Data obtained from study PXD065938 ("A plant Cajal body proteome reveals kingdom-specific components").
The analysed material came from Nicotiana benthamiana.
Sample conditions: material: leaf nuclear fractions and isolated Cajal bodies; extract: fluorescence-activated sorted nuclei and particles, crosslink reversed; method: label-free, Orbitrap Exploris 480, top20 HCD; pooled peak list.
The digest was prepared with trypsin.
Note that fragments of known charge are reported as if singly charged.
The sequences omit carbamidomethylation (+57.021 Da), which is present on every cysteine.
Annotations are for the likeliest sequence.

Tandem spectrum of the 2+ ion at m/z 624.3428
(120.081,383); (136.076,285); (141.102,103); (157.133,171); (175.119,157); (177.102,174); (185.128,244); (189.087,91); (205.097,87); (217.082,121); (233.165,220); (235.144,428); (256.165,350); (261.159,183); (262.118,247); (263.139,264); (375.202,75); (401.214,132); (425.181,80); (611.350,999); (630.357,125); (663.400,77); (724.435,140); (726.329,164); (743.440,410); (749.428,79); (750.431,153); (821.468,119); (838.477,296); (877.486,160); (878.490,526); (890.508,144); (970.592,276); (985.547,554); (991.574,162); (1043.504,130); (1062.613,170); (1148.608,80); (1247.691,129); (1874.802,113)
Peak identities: {"175.119": "y1 +R", "401.214": "y3 +PE", "611.350": "y5 +PL", "724.435": "y6 +L", "838.477": "y7 +N", "985.547": "y8 +F", "1148.608": "y9 +Y", "263.139": "b2 +VY", "235.144": "a2", "262.118": "internal-FN", "375.202": "internal-FNL", "425.181": "internal-YFN", "120.081": "immonium F", "136.076": "immonium Y"}
Best match: VYFNLPLPER
How sure: 99%
Modified residues: none
Chemical formula: C60H90N14O15
Calculated mass: 1246.6710 Da
Error: +0.0 ppm
Bonds covered: 7 of 9
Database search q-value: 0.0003
Observed mass: 1246.671 Da
Order not shown by the fragments: P6-L7, P8-E9